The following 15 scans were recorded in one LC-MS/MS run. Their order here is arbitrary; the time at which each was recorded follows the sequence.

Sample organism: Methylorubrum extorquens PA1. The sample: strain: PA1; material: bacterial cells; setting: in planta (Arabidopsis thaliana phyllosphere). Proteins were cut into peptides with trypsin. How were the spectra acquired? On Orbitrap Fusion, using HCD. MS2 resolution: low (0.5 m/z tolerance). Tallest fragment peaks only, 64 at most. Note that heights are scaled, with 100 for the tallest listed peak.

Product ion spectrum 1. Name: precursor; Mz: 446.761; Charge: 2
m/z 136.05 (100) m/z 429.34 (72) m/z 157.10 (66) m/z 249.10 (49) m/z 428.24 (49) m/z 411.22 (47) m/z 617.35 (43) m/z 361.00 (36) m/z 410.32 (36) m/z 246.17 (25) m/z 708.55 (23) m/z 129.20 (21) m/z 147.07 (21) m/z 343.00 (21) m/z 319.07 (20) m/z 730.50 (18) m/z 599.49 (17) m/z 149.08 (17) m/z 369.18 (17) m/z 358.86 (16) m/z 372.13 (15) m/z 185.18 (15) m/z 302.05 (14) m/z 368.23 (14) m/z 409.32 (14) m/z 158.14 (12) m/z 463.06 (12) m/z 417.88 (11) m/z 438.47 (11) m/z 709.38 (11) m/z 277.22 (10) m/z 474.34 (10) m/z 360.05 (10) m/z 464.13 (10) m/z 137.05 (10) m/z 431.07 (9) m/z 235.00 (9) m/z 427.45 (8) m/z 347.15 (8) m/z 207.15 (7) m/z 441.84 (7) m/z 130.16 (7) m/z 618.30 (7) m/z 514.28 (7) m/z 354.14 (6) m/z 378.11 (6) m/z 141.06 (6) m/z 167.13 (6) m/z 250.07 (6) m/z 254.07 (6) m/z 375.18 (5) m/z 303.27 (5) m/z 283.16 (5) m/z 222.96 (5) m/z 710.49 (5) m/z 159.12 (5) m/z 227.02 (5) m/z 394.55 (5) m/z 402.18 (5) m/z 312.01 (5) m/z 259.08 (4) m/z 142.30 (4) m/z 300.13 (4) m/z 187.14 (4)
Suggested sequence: AIYALDVK
ID confidence: 99%
Peak annotations: 136.05 Imm-Y | 147.07 y1+ | 157.10 a2+ | 167.13 b2-H2O+ | 185.18 b2+ | 246.17 y2+ | 361.00 y3+ | 411.22 y7++ | 474.34 y4+ | 514.28 b5-H2O+ | 708.55 y6+ | 709.38 y6+ 13C
RT (min): 47.7

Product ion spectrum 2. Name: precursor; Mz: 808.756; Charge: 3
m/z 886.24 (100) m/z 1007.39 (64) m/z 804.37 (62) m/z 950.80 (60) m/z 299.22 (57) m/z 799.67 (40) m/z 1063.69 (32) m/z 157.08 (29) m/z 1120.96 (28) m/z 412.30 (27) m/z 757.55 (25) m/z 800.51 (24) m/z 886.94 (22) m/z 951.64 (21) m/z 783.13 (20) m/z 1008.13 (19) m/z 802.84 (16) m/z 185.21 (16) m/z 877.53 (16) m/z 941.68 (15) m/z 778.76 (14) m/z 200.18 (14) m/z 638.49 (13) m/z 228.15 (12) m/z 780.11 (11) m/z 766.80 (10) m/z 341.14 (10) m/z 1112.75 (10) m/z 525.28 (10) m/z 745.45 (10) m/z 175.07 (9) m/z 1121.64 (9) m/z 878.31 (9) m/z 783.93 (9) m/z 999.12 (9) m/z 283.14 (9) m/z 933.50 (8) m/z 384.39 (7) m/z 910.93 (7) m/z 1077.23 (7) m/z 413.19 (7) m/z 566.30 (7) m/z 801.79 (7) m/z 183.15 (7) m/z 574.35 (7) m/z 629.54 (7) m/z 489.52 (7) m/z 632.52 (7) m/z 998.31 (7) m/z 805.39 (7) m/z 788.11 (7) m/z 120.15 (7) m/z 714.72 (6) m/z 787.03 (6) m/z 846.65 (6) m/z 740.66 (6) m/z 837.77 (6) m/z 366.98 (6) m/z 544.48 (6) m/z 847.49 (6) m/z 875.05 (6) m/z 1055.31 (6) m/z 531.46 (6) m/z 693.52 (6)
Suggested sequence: AINLIEPGREANNWTLFYFR
ID confidence: 99%
Peak annotations: 120.15 Imm-F | 157.08 a2+ or y1-H2O+ | 175.07 y1+ | 185.21 b2+ | 299.22 b3+ | 384.39 a4+ | 412.30 b4+ | 413.19 b4+ 13C | 525.28 b5+ | 632.52 y4+ | 745.45 y5+ | 802.84 precursor-H2O+++ | 837.77 y13++ | 846.65 y6+ | 886.24 y14++ | 941.68 y15-H2O++ | 950.80 y15++ | 1007.39 y16++ | 1063.69 y17++ | 1120.96 y18++
RT (min): 91.1

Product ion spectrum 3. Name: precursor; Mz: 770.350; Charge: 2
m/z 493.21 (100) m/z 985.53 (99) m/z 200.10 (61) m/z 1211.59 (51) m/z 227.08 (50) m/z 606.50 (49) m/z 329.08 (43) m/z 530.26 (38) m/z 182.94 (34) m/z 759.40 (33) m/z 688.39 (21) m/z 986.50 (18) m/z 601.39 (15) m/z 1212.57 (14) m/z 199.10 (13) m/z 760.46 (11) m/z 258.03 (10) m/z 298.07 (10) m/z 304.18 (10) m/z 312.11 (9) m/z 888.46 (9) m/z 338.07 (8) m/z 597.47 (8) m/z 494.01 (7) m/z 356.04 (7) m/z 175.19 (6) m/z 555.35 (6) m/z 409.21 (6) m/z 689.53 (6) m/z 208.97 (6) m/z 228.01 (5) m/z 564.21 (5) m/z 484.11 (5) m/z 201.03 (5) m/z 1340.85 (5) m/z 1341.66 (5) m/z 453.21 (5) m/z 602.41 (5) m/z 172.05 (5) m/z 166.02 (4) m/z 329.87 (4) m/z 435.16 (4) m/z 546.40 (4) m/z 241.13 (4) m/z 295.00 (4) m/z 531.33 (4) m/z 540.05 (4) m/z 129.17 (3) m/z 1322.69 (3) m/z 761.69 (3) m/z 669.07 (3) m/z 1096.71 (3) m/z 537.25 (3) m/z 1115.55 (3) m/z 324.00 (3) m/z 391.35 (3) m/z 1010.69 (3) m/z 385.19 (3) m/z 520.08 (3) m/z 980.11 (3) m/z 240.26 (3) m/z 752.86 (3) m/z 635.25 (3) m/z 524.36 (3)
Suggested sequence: AQEPEPEASAPEER
ID confidence: 99%
Peak annotations: 172.05 a2+ | 175.19 y1+ | 200.10 b2+ | 304.18 y2+ | 312.11 b3-NH3+ | 329.08 b3+ | 409.21 b4-NH3+ | 493.21 y9++ | 530.26 y4+ | 531.33 y4+ 13C | 537.25 b5-H2O+ | 555.35 b5+ | 601.39 y5+ | 602.41 y5+ 13C | 606.50 y11++ | 635.25 b6-NH3+ | 688.39 y6+ | 689.53 y6+ 13C | 759.40 y7+ | 760.46 y7+ 13C | 888.46 y8+ | 985.53 y9+ | 986.50 y9+ 13C | 1211.59 y11+ | 1212.57 y11+ 13C | 1322.69 y12-H2O+
RT (min): 25.4

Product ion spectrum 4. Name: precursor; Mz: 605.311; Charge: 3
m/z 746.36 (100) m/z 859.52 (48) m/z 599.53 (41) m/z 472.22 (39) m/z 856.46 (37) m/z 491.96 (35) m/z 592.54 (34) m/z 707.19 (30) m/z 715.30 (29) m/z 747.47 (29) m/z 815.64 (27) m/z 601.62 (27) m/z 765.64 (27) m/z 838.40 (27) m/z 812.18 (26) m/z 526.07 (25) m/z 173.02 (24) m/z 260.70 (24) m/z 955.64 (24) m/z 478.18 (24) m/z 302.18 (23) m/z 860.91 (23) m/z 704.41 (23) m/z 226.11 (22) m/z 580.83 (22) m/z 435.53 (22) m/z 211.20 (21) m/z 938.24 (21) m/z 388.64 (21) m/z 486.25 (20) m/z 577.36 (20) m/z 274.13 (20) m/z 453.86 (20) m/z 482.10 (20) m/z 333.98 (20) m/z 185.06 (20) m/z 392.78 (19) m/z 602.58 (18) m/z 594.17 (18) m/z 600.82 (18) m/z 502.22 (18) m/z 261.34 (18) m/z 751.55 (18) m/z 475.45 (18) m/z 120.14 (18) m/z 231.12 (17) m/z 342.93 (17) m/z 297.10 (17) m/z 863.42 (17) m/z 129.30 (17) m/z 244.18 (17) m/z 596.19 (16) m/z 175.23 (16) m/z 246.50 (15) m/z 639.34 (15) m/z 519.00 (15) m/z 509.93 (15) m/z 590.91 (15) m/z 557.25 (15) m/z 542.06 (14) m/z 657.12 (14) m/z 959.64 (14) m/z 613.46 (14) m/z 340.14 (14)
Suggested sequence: DGETVEPGAVLGSIVEGGK
ID confidence: 99%
Peak annotations: 173.02 b2+ | 244.18 y3-NH3+ | 261.34 y3+ | 274.13 a3+ | 302.18 b3+ | 472.22 y5-NH3+ | 478.18 b10++ | 502.22 b5+ | 592.54 y13++ | 599.53 precursor-H2O+++ | 657.12 y14++ | 746.36 y8+ | 747.47 y8+ 13C | 856.46 b9+ | 859.52 y9+ | 955.64 b10+
RT (min): 85.8

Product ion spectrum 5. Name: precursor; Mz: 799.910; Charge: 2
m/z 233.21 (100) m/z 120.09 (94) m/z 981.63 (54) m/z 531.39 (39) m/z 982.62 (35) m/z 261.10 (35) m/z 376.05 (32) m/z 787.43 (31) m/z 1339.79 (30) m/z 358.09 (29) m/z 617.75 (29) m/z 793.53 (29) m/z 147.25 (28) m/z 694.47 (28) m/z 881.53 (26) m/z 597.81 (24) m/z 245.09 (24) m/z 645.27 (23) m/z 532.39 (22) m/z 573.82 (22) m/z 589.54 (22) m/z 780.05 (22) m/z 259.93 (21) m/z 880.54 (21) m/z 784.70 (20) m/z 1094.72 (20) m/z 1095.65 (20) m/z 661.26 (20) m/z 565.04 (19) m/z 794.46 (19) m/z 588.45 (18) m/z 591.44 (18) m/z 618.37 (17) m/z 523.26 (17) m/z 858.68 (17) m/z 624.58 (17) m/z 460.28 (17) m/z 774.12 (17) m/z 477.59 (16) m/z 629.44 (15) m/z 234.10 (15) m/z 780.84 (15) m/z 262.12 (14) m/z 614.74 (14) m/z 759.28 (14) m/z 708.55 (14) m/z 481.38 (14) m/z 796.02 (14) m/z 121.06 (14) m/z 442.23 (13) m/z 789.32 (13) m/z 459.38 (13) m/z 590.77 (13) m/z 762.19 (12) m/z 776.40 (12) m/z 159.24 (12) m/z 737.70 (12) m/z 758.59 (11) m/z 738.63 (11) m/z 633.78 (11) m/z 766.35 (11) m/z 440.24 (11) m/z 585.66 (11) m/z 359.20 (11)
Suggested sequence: FLDELTWYAEALK
ID confidence: 99%
Peak annotations: 147.25 y1+ | 159.24 Imm-W | 233.21 a2+ | 261.10 b2+ | 376.05 b3+ | 460.28 y4+ | 531.39 y5+ | 618.37 b5+ | 694.47 y6+ | 880.54 y7+ | 981.63 y8+ | 982.62 y8+ 13C | 1094.72 y9+ | 1339.79 b11+
RT (min): 102.5

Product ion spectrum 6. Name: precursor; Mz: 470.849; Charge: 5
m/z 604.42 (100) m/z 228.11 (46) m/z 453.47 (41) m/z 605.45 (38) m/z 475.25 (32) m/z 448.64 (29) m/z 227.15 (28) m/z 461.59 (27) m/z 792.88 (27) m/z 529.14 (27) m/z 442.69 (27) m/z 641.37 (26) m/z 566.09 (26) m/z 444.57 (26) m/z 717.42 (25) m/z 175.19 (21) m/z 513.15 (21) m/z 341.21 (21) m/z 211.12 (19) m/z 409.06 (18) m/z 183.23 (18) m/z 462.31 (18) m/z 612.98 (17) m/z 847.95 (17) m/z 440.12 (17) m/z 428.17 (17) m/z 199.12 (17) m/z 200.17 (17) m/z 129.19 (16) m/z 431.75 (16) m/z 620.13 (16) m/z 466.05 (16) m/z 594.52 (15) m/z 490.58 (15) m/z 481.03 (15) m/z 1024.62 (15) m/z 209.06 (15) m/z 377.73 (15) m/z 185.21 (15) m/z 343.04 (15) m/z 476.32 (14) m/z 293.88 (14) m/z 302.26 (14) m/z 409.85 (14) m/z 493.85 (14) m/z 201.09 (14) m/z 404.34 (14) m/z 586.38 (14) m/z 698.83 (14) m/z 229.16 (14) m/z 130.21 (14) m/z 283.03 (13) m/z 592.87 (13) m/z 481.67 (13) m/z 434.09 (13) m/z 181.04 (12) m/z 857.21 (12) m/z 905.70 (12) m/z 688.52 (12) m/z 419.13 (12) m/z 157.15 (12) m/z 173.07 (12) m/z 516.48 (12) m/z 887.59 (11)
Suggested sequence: LNIAEPESTAHYHGLIEATKR
ID confidence: 99%
Peak annotations: 157.15 y1-H2O+ | 175.19 y1+ | 200.17 a2+ | 211.12 b2-NH3+ | 228.11 b2+ | 341.21 b3+ | 404.34 y3+ | 475.25 y4+ | 594.52 y10++ | 604.42 y5+ | 605.45 y5+ 13C | 698.83 y12++ | 717.42 y6+ | 792.88 y14++ | 857.21 y15++ | 887.59 y8+ | 905.70 y16++ | 1024.62 y9+
RT (min): 42.6

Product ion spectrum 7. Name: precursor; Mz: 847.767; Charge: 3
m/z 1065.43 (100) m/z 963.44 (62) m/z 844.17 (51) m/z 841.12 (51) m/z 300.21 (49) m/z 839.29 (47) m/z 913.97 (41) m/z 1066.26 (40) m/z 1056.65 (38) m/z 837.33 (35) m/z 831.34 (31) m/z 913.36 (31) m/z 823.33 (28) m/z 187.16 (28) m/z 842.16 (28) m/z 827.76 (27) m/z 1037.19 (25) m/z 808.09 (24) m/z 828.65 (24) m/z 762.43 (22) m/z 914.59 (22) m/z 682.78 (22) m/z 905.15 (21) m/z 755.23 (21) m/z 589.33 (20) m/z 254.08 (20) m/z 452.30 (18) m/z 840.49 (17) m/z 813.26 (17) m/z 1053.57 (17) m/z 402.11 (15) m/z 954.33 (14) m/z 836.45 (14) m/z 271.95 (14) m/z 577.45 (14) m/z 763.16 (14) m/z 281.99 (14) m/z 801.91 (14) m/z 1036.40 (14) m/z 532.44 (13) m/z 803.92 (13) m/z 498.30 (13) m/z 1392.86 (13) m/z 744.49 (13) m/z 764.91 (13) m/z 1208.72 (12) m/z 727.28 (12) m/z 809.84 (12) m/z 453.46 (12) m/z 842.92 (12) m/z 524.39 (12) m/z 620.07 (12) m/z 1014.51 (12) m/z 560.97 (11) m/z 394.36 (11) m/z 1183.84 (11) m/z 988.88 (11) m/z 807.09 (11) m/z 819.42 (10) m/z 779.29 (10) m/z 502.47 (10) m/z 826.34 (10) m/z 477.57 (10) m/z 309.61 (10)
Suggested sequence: EGILGFVGNMMALGHTPAQDEILK
ID confidence: 99%
Peak annotations: 187.16 b2+ | 300.21 b3+ | 452.30 b5-H2O+ | 502.47 y4+ | 762.43 y14++ | 913.36 y8+ or y17++ | 963.44 y18++ or b19++ | 1014.51 y9+ | 1065.43 y20++ | 1208.72 y11+ | 1392.86 y13+
RT (min): 102.4

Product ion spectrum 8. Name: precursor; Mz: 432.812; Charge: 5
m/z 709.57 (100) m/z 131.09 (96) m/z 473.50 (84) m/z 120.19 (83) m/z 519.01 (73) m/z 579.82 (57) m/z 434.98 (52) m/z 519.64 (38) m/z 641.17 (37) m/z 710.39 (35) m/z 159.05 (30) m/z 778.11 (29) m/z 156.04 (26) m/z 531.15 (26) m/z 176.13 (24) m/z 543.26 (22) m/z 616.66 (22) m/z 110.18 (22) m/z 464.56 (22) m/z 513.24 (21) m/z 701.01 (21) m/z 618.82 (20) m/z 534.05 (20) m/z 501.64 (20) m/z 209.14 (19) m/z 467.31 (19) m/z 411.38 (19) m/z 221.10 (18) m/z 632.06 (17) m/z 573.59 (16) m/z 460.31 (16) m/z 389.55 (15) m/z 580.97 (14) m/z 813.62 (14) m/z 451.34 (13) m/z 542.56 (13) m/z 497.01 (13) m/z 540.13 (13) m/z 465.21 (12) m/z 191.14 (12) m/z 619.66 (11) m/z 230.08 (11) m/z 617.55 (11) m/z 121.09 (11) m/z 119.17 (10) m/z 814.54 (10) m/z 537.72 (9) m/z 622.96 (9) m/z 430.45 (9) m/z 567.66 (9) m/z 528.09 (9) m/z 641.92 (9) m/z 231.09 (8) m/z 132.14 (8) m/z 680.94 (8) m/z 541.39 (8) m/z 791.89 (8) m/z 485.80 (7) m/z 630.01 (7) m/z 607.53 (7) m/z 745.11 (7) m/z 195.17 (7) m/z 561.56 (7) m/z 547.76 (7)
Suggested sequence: SAFTQAHGEAPRPNRPGTEH
ID confidence: 99%
Peak annotations: 110.18 Imm-H | 120.19 Imm-F | 131.09 a2+ | 156.04 y1+ | 159.05 b2+ | 465.21 b9++ | 473.50 y13+++ | 519.01 y14+++ | 540.13 y5+ | 607.53 y11-H2O++ | 616.66 y11++ | 680.94 y12++ | 709.57 y13++ | 778.11 y14++ | 813.62 y15++
RT (min): 16.9

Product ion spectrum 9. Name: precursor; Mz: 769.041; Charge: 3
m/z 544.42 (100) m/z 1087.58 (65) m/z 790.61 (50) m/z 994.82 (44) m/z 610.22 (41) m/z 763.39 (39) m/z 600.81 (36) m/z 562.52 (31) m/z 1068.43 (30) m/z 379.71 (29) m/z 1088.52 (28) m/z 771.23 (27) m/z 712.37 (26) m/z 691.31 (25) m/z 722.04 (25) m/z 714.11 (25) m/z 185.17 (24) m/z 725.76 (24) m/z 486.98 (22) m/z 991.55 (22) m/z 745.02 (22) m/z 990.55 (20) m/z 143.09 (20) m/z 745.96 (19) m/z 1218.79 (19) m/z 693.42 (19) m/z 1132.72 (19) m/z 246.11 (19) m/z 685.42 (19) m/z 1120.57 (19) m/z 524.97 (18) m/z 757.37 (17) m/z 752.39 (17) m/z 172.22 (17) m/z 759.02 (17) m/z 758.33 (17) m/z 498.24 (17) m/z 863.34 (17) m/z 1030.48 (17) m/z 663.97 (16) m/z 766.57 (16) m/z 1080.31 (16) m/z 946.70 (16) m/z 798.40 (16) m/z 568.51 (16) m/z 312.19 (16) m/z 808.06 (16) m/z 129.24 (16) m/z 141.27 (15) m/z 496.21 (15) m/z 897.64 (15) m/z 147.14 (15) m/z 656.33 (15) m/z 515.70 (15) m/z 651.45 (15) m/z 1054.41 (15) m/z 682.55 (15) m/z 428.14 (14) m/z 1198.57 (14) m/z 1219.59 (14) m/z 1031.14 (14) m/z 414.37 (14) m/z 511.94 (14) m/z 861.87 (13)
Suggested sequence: AVFHEFKGGSASPAEVEGSGDVK
ID confidence: 99%
Peak annotations: 129.24 y1-H2O+ | 147.14 y1+ | 246.11 y2+ | 544.42 y11++ | 562.52 y6+ | 600.81 b12-H2O++ | 610.22 b12++ | 691.31 y7+ | 763.39 precursor-H2O+++ | 790.61 y8+ | 808.06 b16++ | 861.87 y18++ | 990.55 y10+ | 994.82 y20++ | 1030.48 b21++ | 1068.43 y21++ | 1080.31 b22++ | 1087.58 y11+ | 1088.52 y11+ 13C | 1218.79 b12+ | 1219.59 b12+ 13C
RT (min): 37.8

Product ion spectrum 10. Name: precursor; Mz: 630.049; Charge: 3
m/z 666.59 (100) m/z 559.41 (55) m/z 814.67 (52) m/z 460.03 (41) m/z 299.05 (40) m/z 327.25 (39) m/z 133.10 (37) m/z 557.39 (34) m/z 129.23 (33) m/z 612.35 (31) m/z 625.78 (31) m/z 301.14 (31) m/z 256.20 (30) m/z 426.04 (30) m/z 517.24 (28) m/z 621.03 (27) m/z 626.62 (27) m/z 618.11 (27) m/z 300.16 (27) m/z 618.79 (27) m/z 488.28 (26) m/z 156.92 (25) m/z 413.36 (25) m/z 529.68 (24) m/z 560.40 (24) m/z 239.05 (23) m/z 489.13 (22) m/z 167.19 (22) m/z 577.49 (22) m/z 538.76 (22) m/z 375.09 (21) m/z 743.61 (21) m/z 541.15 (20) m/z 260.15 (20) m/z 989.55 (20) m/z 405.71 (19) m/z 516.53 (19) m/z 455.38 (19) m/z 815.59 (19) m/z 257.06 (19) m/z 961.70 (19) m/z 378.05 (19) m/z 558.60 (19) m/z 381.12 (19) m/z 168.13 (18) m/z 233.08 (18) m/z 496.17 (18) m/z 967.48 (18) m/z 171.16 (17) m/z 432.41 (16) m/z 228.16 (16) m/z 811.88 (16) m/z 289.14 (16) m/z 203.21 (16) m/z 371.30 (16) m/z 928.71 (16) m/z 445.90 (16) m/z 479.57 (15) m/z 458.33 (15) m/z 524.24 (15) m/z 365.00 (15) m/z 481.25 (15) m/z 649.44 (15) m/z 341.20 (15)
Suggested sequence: VAGVVMPPPLLALAALDLK
ID confidence: 99%
Peak annotations: 129.23 y1-H2O+ | 171.16 b2+ | 228.16 b3+ | 260.15 y2+ | 327.25 b4+ | 375.09 y3+ | 481.25 b10++ | 488.28 y4+ | 557.39 b6+ | 559.41 y5+ | 560.40 y5+ 13C | 618.11 y12++ | 621.03 b13-H2O++ | 666.59 y13++ | 743.61 y7+ | 814.67 y8+ | 815.59 y8+ 13C | 961.70 b10+
RT (min): 109.3

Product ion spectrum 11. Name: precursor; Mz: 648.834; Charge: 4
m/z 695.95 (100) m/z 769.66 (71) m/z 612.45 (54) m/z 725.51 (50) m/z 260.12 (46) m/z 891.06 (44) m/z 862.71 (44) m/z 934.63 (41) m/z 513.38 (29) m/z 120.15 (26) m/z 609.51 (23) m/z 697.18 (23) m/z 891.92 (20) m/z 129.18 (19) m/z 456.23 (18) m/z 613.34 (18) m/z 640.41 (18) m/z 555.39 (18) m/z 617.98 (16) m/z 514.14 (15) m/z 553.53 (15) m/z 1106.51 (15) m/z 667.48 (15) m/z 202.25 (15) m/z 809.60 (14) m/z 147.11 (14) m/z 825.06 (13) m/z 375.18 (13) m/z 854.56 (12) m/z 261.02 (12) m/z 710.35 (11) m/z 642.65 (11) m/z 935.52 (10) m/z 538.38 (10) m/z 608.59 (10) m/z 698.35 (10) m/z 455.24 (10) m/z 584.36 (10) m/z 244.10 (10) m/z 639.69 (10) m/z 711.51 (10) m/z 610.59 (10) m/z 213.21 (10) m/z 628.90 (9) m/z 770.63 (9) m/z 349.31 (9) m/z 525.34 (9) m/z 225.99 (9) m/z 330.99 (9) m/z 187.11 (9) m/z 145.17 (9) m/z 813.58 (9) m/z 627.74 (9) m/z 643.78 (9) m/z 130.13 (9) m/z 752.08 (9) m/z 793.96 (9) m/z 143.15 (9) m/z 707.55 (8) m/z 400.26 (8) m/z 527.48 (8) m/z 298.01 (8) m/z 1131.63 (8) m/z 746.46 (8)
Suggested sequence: DKVIVGISGGEFGVQC(+57.02)HVTAYDLK
ID confidence: 99%
Peak annotations: 120.15 Imm-F | 129.18 y1-H2O+ | 147.11 y1+ | 244.10 b2+ | 260.12 y2+ | 375.18 y3+ | 456.23 b4+ | 538.38 y4+ | 555.39 b5+ | 609.51 y5+ | 610.59 y5+ 13C | 612.45 b6+ | 613.34 b6+ 13C | 667.48 y11++ | 695.95 y12++ | 710.35 y6+ | 725.51 b7+ | 769.66 y13++ | 809.60 y7+ | 862.71 y15++ | 891.06 y16++ | 934.63 y17++ | 1106.51 y9+
RT (min): 65.9

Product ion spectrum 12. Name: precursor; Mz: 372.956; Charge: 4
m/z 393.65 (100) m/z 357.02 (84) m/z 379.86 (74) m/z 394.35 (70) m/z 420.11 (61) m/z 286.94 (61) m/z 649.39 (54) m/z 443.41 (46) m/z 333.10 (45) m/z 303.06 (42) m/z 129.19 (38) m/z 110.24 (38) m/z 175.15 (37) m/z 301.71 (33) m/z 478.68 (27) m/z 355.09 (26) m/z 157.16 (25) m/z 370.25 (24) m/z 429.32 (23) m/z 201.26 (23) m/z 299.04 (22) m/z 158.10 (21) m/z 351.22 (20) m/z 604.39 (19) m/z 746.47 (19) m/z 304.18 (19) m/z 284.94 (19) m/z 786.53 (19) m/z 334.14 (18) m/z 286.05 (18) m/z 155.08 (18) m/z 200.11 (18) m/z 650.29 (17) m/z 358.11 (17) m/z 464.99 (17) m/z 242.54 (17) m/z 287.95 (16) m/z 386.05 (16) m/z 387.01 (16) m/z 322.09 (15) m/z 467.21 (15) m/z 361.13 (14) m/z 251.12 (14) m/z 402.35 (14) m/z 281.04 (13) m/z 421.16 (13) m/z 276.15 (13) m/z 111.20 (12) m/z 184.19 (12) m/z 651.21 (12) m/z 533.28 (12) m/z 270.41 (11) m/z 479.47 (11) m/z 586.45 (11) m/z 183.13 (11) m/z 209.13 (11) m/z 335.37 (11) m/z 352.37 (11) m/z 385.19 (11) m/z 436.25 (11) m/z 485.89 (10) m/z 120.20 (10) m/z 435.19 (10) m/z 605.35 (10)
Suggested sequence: ALHAQGAHVALSGTR
ID confidence: 99%
Peak annotations: 110.24 Imm-H | 157.16 a2+ or y1-H2O+ | 175.15 y1+ | 276.15 y2+ | 322.09 b3+ | 333.10 y3+ | 393.65 b8++ | 420.11 y4+ | 421.16 y4+ 13C | 443.41 b9++ | 533.28 y5+ | 604.39 y6+ | 605.35 y6+ 13C | 649.39 b7+ | 650.29 b7+ 13C | 786.53 b8+
RT (min): 17.8

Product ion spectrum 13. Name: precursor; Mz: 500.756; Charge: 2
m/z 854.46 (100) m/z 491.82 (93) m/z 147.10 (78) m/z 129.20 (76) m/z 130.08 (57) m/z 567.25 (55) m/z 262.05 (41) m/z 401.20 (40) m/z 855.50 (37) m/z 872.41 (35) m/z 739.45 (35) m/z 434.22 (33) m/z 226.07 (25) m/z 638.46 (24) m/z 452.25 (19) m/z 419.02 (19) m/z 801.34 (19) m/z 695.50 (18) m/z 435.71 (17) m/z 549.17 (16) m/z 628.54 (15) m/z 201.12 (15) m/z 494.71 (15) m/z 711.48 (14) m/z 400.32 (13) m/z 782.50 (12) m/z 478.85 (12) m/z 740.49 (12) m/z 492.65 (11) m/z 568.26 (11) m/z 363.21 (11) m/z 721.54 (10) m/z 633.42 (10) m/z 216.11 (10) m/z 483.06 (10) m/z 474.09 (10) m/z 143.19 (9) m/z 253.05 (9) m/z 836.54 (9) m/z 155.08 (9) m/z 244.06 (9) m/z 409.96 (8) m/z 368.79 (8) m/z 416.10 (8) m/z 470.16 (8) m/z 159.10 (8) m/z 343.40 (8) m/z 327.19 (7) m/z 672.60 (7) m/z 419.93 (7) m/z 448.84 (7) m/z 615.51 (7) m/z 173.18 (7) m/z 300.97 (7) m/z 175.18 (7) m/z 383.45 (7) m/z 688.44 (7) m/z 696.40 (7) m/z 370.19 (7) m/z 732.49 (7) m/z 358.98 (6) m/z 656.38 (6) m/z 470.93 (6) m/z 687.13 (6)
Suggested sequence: (-17.03)-QALRDATDK
ID confidence: 99%
Peak annotations: 129.20 y1-H2O+ | 147.10 y1+ | 155.08 a2+ | 244.06 y2-H2O+ | 262.05 y2+ | 363.21 y3+ | 409.96 y7++ | 434.22 y4+ | 452.25 b4+ | 491.82 precursor-H2O++ | 549.17 y5+ | 567.25 b5+ | 568.26 b5+ 13C | 638.46 b6+ | 688.44 y6-NH3+ | 739.45 b7+ | 740.49 b7+ 13C | 801.34 y7-NH3+ | 854.46 b8+ | 855.50 b8+ 13C
RT (min): 21.5

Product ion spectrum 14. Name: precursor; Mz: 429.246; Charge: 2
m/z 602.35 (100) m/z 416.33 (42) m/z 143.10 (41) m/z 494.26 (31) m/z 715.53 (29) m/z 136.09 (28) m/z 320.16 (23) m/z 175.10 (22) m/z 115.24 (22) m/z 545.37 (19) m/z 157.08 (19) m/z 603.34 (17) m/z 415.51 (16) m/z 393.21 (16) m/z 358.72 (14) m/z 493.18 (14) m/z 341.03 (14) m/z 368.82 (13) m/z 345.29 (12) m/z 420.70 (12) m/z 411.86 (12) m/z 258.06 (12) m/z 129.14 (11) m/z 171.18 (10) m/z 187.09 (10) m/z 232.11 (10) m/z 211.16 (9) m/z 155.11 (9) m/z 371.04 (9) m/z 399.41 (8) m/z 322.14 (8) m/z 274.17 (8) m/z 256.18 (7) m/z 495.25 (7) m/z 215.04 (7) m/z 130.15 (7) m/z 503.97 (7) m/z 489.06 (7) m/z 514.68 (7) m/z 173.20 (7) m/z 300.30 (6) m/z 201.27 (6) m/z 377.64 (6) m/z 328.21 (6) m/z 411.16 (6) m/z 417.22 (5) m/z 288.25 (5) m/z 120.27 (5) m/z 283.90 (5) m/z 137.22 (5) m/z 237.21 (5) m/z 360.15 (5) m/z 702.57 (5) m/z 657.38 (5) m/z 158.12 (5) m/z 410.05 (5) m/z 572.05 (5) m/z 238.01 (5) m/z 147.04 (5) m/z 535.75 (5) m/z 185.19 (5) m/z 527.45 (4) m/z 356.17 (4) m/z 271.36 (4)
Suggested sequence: AALGEAIGR
ID confidence: 99%
Peak annotations: 115.24 a2+ | 143.10 b2+ | 157.08 y1-H2O+ | 175.10 y1+ | 232.11 y2+ | 256.18 b3+ | 328.21 y3-NH3+ | 345.29 y3+ | 416.33 y4+ | 417.22 y4+ 13C | 545.37 y5+ | 602.35 y6+ | 603.34 y6+ 13C | 715.53 y7+
RT (min): 30.8

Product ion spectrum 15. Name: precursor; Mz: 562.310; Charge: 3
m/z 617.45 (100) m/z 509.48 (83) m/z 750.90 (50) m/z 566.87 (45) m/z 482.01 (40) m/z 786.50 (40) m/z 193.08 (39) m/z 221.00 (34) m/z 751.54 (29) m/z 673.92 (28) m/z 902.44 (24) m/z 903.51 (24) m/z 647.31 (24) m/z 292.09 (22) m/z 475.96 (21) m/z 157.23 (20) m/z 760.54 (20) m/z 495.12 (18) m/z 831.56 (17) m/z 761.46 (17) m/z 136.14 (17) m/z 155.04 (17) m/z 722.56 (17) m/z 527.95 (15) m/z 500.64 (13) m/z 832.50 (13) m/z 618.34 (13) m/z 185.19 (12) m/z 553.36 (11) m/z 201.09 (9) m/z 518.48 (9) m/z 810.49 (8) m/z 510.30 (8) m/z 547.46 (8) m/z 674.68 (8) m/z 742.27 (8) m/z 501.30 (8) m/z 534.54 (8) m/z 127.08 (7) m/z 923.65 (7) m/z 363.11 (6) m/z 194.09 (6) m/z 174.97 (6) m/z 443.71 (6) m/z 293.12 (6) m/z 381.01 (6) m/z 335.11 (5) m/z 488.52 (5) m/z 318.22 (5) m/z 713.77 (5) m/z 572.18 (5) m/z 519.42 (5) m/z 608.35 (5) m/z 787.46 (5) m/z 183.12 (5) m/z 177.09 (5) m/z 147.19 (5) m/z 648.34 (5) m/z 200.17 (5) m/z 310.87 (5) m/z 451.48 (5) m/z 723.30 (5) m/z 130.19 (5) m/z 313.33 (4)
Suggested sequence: LAGPLTDGTAPAAAFRR
ID confidence: 99%
Peak annotations: 157.23 a2+ or y1-H2O+ | 174.97 y1+ | 185.19 b2+ | 482.01 y14+++ | 509.48 y10++ | 553.36 b6+ | 566.87 y11++ | 617.45 y12++ | 673.92 y13++ | 722.56 y14++ | 750.90 y15++ | 786.50 y16++
RT (min): 51.5